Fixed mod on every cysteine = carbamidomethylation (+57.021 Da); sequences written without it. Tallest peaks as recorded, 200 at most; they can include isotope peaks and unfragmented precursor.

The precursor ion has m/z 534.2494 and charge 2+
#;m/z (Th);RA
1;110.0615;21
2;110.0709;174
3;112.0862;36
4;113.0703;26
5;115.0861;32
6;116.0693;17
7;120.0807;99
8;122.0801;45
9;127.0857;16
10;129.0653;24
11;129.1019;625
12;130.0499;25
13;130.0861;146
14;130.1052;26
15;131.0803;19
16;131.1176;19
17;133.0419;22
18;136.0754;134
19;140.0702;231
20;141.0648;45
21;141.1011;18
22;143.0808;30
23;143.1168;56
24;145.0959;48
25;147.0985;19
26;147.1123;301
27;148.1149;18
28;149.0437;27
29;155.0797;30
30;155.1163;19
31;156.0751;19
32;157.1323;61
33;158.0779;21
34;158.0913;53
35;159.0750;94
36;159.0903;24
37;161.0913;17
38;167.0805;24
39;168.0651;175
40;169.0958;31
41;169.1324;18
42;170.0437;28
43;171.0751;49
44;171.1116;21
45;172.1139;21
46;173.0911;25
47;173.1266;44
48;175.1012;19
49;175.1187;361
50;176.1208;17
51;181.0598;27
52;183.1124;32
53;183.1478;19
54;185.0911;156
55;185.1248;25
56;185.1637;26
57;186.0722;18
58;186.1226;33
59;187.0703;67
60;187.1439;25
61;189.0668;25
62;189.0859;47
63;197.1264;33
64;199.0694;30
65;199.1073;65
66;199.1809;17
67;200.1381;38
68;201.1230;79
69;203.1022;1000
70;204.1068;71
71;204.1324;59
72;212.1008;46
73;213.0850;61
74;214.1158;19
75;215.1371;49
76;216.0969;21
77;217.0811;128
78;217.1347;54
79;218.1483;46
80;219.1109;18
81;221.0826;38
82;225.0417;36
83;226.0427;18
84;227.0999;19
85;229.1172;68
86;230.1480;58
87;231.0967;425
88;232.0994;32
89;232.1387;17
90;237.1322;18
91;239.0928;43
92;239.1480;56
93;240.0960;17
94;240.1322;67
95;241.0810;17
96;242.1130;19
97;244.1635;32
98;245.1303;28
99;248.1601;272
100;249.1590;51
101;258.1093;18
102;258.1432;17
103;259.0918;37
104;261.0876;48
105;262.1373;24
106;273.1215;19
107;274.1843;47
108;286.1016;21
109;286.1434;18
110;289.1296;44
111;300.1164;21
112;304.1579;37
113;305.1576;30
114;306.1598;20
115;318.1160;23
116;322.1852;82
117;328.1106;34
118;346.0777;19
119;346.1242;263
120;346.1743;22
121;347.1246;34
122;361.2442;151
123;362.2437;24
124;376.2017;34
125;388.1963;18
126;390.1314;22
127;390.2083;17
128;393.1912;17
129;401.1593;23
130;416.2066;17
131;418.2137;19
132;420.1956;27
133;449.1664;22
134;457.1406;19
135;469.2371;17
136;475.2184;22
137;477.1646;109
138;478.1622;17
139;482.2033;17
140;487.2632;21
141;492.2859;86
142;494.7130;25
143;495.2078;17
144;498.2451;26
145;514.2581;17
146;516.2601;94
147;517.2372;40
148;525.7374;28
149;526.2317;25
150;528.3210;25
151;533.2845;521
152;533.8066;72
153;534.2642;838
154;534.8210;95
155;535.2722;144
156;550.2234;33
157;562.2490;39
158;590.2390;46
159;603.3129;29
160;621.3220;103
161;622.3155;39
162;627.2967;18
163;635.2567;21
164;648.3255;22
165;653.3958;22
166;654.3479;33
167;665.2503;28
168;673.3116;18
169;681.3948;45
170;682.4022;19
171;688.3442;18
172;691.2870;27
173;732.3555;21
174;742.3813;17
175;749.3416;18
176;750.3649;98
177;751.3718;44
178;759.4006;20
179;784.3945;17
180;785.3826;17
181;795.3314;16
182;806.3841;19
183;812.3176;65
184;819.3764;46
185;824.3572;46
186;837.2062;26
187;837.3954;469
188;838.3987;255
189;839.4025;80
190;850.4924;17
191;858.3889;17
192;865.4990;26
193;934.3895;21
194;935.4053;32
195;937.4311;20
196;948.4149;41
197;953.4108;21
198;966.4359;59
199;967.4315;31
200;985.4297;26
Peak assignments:
147.1123 y1
248.1601 y2
361.2442 y3
492.2859 y4
621.3220 y5
750.3649 y6
837.3954 y7
966.4359 y8
231.0967 b2
129.1019 y1-H2O
130.0861 y1-NH3
230.1480 y2-H2O
603.3129 y5-H2O
732.3555 y6-H2O
819.3764 y7-H2O
948.4149 y8-H2O
475.2184 y8-NH3++
213.0850 b2-H2O
300.1164 b3-H2O
203.1022 a2
525.7374 parent-NH3++
328.1106 internal ESE-H2O
346.1242 internal ESE
390.1314 internal EEM
477.1646 internal SEEM
130.1052 y1-H2O 13C
148.1149 y1 13C
204.1068 a2 13C
232.0994 b2 13C
347.1246 internal ESE 13C
751.3718 y6 13C
838.3987 y7 13C
839.4025 y7 13C2
967.4315 y8 13C
Suggested sequence: TESEEMLTK (99%)
Modifications: none
Share of listed intensity explained: 40%
Order not shown by the fragments: none

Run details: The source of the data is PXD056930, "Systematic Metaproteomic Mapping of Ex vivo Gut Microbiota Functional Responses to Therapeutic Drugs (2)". Sample details: organism: human gut metagenome; material: feces (ex vivo cultured gut microbiota). Enzyme used for proteolysis: trypsin. Precursors were fragmented using HCD; instrument: Orbitrap Exploris 480.